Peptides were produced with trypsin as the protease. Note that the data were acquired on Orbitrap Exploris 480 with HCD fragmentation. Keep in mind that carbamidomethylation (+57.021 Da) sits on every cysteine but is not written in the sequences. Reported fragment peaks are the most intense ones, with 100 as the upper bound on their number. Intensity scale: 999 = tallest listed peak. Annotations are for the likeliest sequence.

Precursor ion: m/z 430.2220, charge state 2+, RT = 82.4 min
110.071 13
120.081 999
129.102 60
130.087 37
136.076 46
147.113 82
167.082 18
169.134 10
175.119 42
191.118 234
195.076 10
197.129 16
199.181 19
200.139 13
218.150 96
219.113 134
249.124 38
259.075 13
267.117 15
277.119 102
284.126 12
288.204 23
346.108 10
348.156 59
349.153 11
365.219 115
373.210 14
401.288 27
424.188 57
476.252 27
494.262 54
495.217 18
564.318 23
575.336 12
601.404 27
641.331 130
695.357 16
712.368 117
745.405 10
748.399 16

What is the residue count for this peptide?
7 amino acid residues.

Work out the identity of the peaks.
147.113 (y1); 218.150 (y2); 365.219 (y3); 494.262 (y4); 641.331 (y5); 712.368 (y6); 219.113 (b2); 129.102 (y1-18); 130.087 (y1-17); 200.139 (y2-18); 476.252 (y4-18); 191.118 (a2); 249.124 (int FE-28); 277.119 (int FE); 348.156 (int AFE); 424.188 (int FEF); 120.081 (F immonium)

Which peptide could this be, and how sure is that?
FAFEFAK, probability 0.99

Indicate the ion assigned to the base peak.
The ion F immonium accounts for m/z 120.081: the immonium ion of phenylalanine.